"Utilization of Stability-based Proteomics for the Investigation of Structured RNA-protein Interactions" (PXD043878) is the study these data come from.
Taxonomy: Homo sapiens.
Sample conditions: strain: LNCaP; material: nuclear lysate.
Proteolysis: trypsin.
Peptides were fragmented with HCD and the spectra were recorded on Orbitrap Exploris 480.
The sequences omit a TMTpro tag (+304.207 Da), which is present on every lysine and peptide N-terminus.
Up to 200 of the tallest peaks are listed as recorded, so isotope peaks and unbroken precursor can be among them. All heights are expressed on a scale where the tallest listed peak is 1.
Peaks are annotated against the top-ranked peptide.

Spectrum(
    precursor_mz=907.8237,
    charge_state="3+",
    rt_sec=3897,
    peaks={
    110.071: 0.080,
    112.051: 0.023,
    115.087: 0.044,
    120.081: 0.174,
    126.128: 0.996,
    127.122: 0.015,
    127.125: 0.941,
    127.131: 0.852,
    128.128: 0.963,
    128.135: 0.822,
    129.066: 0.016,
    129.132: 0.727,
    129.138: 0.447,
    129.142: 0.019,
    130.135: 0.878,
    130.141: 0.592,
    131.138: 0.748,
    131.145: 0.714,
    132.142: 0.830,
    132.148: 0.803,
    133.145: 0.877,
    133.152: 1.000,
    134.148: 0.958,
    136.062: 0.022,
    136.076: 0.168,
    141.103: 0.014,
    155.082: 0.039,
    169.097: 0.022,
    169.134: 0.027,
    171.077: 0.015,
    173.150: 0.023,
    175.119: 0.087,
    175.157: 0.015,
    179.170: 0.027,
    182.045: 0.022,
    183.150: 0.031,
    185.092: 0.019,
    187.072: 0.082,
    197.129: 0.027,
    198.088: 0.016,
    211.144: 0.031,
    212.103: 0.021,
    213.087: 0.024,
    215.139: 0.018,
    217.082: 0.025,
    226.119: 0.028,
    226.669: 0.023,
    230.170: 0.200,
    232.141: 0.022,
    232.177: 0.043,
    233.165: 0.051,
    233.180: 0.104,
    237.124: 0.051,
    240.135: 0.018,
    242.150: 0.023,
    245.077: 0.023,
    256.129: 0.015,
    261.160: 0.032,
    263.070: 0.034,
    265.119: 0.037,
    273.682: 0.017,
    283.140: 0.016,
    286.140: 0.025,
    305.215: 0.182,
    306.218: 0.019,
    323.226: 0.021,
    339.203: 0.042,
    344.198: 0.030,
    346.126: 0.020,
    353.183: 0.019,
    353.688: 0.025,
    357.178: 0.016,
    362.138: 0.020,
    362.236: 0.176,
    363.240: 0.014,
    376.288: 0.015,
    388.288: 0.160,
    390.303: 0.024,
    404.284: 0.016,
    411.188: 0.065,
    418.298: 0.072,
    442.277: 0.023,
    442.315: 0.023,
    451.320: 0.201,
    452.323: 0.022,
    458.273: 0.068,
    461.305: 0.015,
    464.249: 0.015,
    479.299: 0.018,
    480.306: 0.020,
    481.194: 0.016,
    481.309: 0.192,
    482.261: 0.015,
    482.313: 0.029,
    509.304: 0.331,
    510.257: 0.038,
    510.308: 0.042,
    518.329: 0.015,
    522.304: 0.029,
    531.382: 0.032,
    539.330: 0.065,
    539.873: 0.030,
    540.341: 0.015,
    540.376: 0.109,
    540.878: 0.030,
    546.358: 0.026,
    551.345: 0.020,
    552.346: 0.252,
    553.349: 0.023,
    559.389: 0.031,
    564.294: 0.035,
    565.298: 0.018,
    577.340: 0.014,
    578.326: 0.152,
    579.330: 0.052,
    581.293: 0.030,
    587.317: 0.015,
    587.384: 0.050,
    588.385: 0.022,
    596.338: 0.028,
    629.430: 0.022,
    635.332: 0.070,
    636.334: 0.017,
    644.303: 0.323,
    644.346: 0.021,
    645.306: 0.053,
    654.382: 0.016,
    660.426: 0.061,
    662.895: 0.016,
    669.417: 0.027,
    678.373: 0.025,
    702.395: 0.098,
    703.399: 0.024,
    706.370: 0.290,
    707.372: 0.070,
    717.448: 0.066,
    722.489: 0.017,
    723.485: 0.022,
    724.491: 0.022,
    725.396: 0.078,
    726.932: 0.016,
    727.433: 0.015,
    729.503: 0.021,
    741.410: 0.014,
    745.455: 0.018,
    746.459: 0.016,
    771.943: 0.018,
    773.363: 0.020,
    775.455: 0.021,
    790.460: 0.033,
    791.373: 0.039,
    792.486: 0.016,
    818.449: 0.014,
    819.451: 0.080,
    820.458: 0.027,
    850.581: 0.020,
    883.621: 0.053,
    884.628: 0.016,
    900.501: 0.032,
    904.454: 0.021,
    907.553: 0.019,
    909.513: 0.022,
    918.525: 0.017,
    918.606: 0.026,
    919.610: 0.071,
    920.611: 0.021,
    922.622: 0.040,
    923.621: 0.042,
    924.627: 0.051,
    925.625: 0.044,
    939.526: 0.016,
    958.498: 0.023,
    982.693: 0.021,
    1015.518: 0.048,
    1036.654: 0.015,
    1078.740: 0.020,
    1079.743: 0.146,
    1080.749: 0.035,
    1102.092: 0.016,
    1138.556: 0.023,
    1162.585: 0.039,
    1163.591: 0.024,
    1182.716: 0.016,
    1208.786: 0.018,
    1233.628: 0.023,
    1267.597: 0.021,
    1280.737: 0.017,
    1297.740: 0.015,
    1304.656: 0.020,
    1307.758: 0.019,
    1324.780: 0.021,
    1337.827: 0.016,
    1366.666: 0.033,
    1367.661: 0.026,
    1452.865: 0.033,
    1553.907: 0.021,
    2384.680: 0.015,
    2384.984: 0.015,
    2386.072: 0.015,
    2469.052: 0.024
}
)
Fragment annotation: 120.08: imm(F), 126.13: reporter ion, 127.12: reporter ion, 127.13: reporter ion, 127.13: reporter ion, 128.13: reporter ion, 128.14: reporter ion, 129.13: reporter ion, 129.14: reporter ion, 129.14: reporter ion, 130.14: reporter ion, 130.14: reporter ion, 131.14: reporter ion, 131.15: reporter ion, 132.14: reporter ion, 132.15: reporter ion, 133.15: reporter ion, 133.15: reporter ion, 134.15: reporter ion, 136.08: imm(Y), 305.22: tag ion, 306.22: tag ion 13C, 346.13: TDE internal, 362.24: b1, 363.24: b1 13C, 442.32: y2(2+), 451.32: y1, 452.32: y1 13C, 481.19: TYTD internal, 481.31: a2, 482.31: a2 13C, 509.30: b2, 510.31: b2 13C, 540.38: y4(2+), 540.88: y4(2+) 13C, 629.43: PVK internal, 644.30: b3, 645.31: b3 13C, 669.42: y6(2+), 726.93: y7(2+), 727.43: y7(2+) 13C, 773.36: b4-H2O, 791.37: b4, 883.62: y2, 884.63: y2 13C, 900.50: y10-H2O(2+), 904.45: b5, 909.51: y10(2+), 982.69: y3, 1079.74: y4, 1080.75: y4 13C, 1208.79: y5, 1337.83: y6, 1452.87: y7, 1553.91: y8
Peptide call: GFC[Dioxidation]FITYTDEEPVKK
Probability correct: 90%
Modifications: dioxidation on C3 | Backbone bonds with an ion: 13 of 14 | Observed mass: 2720.449 Da